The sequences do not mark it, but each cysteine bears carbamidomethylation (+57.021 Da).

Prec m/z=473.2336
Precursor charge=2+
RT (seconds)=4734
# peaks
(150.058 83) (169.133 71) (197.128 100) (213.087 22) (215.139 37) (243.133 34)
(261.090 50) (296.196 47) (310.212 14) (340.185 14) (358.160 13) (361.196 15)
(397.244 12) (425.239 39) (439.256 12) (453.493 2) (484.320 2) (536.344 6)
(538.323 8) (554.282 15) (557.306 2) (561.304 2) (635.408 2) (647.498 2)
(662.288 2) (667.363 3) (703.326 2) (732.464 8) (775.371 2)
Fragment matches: 150.058 is y1 +M, 703.326 is y6, 243.133 is b2 +IE, 340.185 is b3 +P, 439.256 is b4 +V, 538.323 is b5 +V, 667.363 is b6 +E, 261.090 is y2-H2O, 215.139 is a2, 296.196 is internal-PVV, 358.160 is internal-VEE, 425.239 is internal-EPVV, 554.282 is internal-PVVEE
Proposed sequence: IEPVVEEM
Confidence: 99%
Alternative assignments: none in contention
Mods: none | Precursor mass error: +0.2 ppm | Backbone bonds with an ion: 6 of 7 | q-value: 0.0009 | Termini: one end was not made by the enzyme | Order taken from the database: I1-E2

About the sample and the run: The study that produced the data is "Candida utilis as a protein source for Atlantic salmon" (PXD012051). Source organism: Salmo salar. The sample: material: blood plasma. Protease used: trypsin. These spectra were measured on Q Exactive.